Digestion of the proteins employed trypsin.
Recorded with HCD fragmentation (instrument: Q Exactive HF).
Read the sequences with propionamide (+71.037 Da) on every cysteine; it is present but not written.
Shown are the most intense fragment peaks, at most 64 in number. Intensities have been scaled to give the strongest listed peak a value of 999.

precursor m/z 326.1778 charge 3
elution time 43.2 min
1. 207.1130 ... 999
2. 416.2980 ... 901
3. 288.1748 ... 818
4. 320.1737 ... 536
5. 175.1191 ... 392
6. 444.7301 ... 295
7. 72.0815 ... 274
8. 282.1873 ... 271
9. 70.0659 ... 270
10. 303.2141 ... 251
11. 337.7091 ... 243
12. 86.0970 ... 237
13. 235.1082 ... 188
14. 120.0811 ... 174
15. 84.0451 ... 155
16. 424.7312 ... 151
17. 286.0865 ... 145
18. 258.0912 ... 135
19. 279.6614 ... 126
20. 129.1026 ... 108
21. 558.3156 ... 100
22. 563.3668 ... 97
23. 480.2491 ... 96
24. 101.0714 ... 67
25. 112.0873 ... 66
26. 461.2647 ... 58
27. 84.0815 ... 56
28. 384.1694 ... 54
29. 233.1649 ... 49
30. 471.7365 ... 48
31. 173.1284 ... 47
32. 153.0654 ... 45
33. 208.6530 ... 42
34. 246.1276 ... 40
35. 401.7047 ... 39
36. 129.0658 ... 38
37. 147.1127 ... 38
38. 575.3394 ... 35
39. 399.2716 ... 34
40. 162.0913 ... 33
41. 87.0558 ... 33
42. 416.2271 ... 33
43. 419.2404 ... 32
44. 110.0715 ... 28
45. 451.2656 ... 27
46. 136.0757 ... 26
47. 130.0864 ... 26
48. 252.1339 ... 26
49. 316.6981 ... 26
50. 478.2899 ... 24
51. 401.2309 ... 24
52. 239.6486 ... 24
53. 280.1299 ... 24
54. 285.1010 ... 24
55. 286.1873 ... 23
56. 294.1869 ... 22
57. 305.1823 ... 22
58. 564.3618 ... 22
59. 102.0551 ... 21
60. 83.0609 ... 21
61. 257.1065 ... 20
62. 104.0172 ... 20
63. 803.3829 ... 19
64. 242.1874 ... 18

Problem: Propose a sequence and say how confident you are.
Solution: QCVPFRR (confidence 0.99)

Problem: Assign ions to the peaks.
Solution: 175.1191: y1 | 478.2899: y3 | 239.6486: y3++ | 575.3394: y4 | 288.1748: y4++ | 337.7091: y5++ | 424.7312: y6++ | 401.7047: b6++ | 461.2647: y3-NH3 | 558.3156: y4-NH3 | 279.6614: y4-NH3++ | 285.1010: b2-H2O | 286.0865: b2-NH3 | 384.1694: b3-H2O | 101.0714: a1 | 320.1737: p-H2O+++ | 401.2309: internal PFR | 70.0659: immonium P | 72.0815: immonium V | 84.0451: immonium Q-NH3 | 112.0873: immonium R-NH3 | 120.0811: immonium F

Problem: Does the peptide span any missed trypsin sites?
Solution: 1; cleavage was missed after R6.

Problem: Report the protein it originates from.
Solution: Large ribosomal subunit protein uL22 (RPL17, P18621), residues 56 to 62.